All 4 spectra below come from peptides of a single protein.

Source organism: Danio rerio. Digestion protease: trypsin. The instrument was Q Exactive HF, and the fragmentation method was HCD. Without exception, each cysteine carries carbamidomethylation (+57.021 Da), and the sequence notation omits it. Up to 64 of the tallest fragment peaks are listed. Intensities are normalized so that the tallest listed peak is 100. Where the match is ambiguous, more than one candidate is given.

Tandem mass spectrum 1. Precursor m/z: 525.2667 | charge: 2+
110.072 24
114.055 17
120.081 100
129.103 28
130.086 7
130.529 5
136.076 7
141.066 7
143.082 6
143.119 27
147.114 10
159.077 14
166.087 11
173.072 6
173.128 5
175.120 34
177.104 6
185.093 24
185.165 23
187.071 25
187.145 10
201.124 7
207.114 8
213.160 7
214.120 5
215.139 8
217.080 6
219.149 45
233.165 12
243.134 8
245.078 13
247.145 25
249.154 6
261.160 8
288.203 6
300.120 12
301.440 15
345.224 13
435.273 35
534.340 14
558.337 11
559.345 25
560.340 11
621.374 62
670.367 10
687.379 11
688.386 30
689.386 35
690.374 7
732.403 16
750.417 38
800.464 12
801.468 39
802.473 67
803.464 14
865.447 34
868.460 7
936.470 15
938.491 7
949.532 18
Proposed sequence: [Acetyl]-AADESVFLR, 0.99
Peak assignments:
mz,ion
120.081,F immonium
621.374,y5
750.417,y6
435.273,y3
175.120,y1
865.447,y7
185.093,b2
114.055,b1
732.403,y6-H2O
534.340,y4
300.120,b3
288.203,y2

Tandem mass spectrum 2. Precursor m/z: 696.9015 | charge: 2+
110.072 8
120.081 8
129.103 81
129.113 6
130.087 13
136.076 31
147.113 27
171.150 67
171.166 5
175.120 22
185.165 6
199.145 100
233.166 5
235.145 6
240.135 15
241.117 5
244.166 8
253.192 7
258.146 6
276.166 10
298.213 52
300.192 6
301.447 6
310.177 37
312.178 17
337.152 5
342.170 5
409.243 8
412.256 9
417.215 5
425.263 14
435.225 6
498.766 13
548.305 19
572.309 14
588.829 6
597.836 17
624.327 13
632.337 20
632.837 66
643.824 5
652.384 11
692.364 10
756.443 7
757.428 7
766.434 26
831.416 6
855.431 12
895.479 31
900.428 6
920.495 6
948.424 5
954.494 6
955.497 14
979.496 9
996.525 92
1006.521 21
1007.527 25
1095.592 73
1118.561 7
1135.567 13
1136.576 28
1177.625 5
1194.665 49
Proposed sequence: VVVVTENNIIHR, 0.99
Peak assignments:
mz,ion
199.145,b2
996.525,y8
1095.592,y9
171.150,a2
298.213,b3
1194.665,y10
895.479,y7
766.434,y6
175.120,y1
548.305,y9^2+
312.178,y2
597.836,y10^2+
425.263,y3
498.766,y8^2+
652.384,y5
979.496,y8-NH3
110.072,H immonium
588.829,y10-H2O^2+
129.113,R immonium
300.192,int VVT
1177.625,y10-NH3

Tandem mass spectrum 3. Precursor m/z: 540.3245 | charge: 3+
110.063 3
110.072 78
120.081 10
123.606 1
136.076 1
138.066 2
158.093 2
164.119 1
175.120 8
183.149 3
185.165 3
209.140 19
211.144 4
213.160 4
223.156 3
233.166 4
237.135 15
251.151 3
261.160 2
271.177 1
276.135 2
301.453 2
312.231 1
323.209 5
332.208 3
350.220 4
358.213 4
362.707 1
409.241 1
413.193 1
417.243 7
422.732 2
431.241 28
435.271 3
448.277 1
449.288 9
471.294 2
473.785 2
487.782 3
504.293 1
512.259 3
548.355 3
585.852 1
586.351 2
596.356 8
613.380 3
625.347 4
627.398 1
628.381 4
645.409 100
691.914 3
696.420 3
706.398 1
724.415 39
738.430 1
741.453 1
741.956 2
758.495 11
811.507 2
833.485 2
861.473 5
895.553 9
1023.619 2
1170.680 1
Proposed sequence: HVLVFQHIPLFLR, 0.99
Peak assignments:
mz,ion
645.409,y5
110.072,H immonium
724.415,b6
431.241,b7^2+
209.140,a2
237.135,b2
758.495,y6
120.081,F immonium
449.288,b4
895.553,y7
175.120,y1
596.356,b5
861.473,b7
323.209,y5^2+
628.381,y5-NH3
358.213,int PLF
213.160,int VL
233.166,int LF-CO
211.144,int IP
350.220,b3
548.355,y4
185.165,int VL-CO
251.151,int HI
223.156,int HI-CO
332.208,b3-H2O
696.420,a6
183.149,int IP-CO
487.782,b8^2+
435.271,y3
691.914,y11^2+
512.259,int VFQH
471.294,int IPLF
261.160,int LF
422.732,b7-NH3^2+
833.485,a7
158.093,y1-NH3
741.956,y12^2+ M+1
1023.619,y8
276.135,int FQ
1170.680,y9
448.277,y7^2+
413.193,int FQH
706.398,b6-H2O
271.177,y2-NH3
741.453,y12^2+
362.707,b6^2+
312.231,int VLV

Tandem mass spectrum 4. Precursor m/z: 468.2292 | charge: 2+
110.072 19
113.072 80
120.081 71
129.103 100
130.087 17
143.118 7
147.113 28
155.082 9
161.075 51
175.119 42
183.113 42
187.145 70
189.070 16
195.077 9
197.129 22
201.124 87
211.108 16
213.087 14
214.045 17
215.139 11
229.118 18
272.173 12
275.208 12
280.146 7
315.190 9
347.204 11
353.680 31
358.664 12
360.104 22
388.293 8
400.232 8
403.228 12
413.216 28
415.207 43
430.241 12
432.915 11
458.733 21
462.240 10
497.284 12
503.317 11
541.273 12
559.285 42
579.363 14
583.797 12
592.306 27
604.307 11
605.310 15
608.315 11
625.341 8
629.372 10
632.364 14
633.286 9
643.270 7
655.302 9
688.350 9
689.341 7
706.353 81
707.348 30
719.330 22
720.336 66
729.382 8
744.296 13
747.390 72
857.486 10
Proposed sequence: GMDEDLKK, 0.99
Peak assignments:
mz,ion
129.103,y1-H2O
747.390,y6
161.075,a2
147.113,y1
130.087,y1-NH3
189.070,b2
632.364,y5
275.208,y2
503.317,y4
729.382,y6-H2O
388.293,y3

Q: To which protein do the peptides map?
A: Serine/threonine-protein phosphatase CPPED1 (cpped1, Q5U3W0).

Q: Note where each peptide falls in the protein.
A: AADESVFLR (2-10), HVLVFQHIPLFLR (197-209), VVVVTENNIIHR (277-288), GMDEDLKK (299-306).

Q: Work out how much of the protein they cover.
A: They cover 42 of 309 residues (14%).